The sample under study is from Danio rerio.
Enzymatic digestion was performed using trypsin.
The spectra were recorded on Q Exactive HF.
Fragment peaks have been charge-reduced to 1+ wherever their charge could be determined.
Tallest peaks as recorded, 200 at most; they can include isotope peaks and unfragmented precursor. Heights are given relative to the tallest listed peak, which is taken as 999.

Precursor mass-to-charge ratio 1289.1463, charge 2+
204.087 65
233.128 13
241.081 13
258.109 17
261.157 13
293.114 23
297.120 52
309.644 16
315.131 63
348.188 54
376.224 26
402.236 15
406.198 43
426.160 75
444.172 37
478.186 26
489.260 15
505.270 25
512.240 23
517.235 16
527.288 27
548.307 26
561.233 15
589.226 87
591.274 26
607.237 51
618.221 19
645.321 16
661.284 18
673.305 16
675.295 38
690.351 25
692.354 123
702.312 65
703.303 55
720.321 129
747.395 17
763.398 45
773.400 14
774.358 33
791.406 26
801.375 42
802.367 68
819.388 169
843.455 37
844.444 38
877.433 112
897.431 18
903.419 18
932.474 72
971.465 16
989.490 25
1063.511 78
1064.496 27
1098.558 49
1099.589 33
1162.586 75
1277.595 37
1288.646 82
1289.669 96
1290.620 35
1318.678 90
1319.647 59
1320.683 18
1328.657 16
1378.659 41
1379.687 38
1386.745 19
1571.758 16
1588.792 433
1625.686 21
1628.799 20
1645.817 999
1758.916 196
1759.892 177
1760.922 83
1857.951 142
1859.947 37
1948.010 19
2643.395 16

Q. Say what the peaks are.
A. 261.157 y2 +NK | 348.188 y3 +S | 548.307 y5 +TV | 692.354 y7 +GS | 763.398 y8 +A | 877.433 y9 +N | 1063.511 y10 +W | 1162.586 y11 +V | 1277.595 y12 +D | 1378.659 y13 +T | 1588.792 y15 +PI | 1645.817 y16 +G | 1758.916 y17 +I | 1857.951 y18 +V | 315.131 b3 +EGQ | 444.172 b4 +E | 607.237 b5 +Y | 720.321 b6 +L | 819.388 b7 +V | 932.474 b8 +I | 989.490 b9 +G | 1571.758 y15-NH3 | 1628.799 y16-NH3 | 297.120 b3-H2O | 426.160 b4-H2O | 589.226 b5-H2O | 702.312 b6-H2O | 703.303 b6-NH3 | 801.375 b7-H2O | 802.367 b7-NH3 | 971.465 b9-H2O | 258.109 int QE | 293.114 int EY | 376.224 int YLV | 406.198 int EYL

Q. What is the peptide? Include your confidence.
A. EGQEYLVIGPITDVWNAGSTVSNK (0.99)

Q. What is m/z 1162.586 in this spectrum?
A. Peak at m/z 1162.586, assigned y11: the last 11 residues (VWNAGSTVSNK), charge 1+.

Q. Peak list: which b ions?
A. b3, b4, b5, b6, b7, b8 and b9.

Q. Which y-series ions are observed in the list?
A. y2, y3, y5, y7, y8, y9, y10, y11, y12, y13, y15, y16, y17 and y18.

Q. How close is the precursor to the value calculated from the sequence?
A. Theory gives m/z 1289.1452; the error is then +0.9 ppm.